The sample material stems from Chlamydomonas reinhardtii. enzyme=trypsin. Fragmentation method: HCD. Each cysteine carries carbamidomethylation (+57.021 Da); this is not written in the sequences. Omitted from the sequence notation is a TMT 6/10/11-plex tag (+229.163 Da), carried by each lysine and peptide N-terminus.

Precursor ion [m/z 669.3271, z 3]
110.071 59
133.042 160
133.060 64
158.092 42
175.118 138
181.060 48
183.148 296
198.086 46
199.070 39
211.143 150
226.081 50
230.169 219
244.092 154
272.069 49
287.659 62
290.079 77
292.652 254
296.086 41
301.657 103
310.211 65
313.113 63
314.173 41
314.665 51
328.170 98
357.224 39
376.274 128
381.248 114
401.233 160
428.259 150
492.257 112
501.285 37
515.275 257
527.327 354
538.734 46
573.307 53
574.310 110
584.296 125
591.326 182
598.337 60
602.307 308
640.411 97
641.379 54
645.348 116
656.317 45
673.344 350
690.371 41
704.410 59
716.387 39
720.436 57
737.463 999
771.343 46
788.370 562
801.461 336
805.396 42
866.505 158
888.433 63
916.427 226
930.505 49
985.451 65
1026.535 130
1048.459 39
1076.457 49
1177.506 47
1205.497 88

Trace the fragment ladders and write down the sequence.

The precursor at m/z 669.3271, charge 3+, has a neutral mass of 2004.959 Da.

y ions in order from the C-terminus, measured from water plus a proton (19.018):
y1 175.118: +156.100 = R
y 492.257: +317.139 = maybe M + W; order not shown
y 591.326: +99.069 = V
y 704.410: +113.084 = L/I
y 801.461: +97.051 = P
y 930.505: +129.044 = E
From the last y ion up to MH+: 1075.46 = an unassigned stretch

The b-ion series, read from the N-terminus, with a start of 1.007 (one proton):
b2 401.233: +400.226 = maybe G + N, after taking off the terminal +229.16; order not shown
b3 515.275: +114.042 = N
b4 602.307: +87.032 = S
b5 673.344: +71.037 = A
b6 788.370: +115.026 = D
b7 916.427: +128.057 = Q
b8 1076.457: +160.030 = C(+57.02)
b9 1205.497: +129.040 = E

Putting the steps together: <gap 400.226>NSADQCEPLV<gap 317.139>R. This is not a full sequence. I and L are not distinguished.

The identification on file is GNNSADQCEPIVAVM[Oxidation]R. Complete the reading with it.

Gap 400.226 -> [TMT6plex]-GN (400.227)
Gap 317.139 -> AVM[Oxidation] (317.141)
Calculated mass 2004.956 Da; observed 2004.959 Da.

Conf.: near certain
Labelled peaks: 737.463: y7-CH4SO | 788.370: b6 | 527.327: y5-CH4SO | 673.344: b5 | 801.461: y7 | 602.307: b4 | 515.275: b3 | 916.427: b7 | 230.169: tag ion | 591.326: y5 | 133.042: Imm-C(cam) | 401.233: b2 | 866.505: y8-CH4SO | 428.259: y4-CH4SO | 175.118: y1 | 1026.535: y9-CH4SO | 584.296: b4-H2O | 645.348: a5 | 381.248: internal PIVA | 492.257: y4 | 574.310: a4 | 640.411: y6-CH4SO | 1205.497: b9 | 310.211: internal PIV | 888.433: a7 | 704.410: y6 | 1076.457: b8 | 930.505: y8 | 1177.506: a9 | 771.343: b6-NH3 | 656.317: b5-NH3 | 158.092: y1-NH3 | 1048.459: a8 | 357.224: y3-CH4SO